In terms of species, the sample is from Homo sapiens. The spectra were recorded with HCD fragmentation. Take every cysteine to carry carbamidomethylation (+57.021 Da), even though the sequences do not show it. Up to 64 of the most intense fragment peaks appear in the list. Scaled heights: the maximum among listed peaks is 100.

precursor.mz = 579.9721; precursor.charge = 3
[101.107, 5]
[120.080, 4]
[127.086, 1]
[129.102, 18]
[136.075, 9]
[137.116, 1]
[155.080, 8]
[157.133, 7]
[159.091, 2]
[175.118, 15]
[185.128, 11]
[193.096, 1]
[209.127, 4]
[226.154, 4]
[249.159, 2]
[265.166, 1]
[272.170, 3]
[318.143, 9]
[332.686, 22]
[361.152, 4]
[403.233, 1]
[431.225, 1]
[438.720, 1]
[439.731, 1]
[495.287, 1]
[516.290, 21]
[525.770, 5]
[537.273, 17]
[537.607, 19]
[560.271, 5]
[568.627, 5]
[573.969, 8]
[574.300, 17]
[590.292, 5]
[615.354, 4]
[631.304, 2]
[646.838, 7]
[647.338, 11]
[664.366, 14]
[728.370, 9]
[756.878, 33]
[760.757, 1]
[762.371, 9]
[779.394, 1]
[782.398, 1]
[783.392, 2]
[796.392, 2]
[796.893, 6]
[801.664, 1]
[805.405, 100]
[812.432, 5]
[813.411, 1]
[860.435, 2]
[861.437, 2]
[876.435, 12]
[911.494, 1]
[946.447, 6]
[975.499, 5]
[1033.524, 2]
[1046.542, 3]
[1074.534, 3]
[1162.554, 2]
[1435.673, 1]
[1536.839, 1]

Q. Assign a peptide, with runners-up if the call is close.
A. {"KPGYLEATVDWFRR": "high"}

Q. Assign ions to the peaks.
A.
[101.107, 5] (a1+)
[120.080, 4] (immonium F)
[127.086, 1] (int. PG-CO)
[129.102, 18] (?)
[136.075, 9] (immonium Y)
[137.116, 1] (?)
[155.080, 8] (int. PG)
[157.133, 7] (?)
[159.091, 2] (immonium W)
[175.118, 15] (y1+)
[185.128, 11] (?)
[193.096, 1] (?)
[209.127, 4] (b2-NH3+)
[226.154, 4] (b2+)
[249.159, 2] (?)
[265.166, 1] (b3-H2O+)
[272.170, 3] (?)
[318.143, 9] (int. PGY)
[332.686, 22] (y4++)
[361.152, 4] (?)
[403.233, 1] (?)
[431.225, 1] (y6-NH3++)
[438.720, 1] (?)
[439.731, 1] (y6++)
[495.287, 1] (?)
[516.290, 21] (?)
[525.770, 5] (y8++)
[537.273, 17] (y13+++)
[537.607, 19] (y13+++ isotope)
[560.271, 5] (int. PGYLE)
[568.627, 5] (?)
[573.969, 8] (p-H2O+++)
[574.300, 17] (p-NH3+++)
[590.292, 5] (y9++)
[615.354, 4] (?)
[631.304, 2] (int. PGYLEA)
[646.838, 7] (y10++)
[647.338, 11] (y4-NH3+)
[664.366, 14] (y4+)
[728.370, 9] (y11++)
[756.878, 33] (y12++)
[760.757, 1] (?)
[762.371, 9] (y5-NH3+)
[779.394, 1] (y5+)
[782.398, 1] (b13++)
[783.392, 2] (?)
[796.392, 2] (y13-H2O++)
[796.893, 6] (y13-NH3++)
[801.664, 1] (?)
[805.405, 100] (y13++)
[812.432, 5] (?)
[813.411, 1] (?)
[860.435, 2] (b8+)
[861.437, 2] (y6-NH3+)
[876.435, 12] (?)
[911.494, 1] (?)
[946.447, 6] (?)
[975.499, 5] (?)
[1033.524, 2] (y8-NH3+)
[1046.542, 3] (a10+)
[1074.534, 3] (b10+)
[1162.554, 2] (y9-NH3+)
[1435.673, 1] (?)
[1536.839, 1] (?)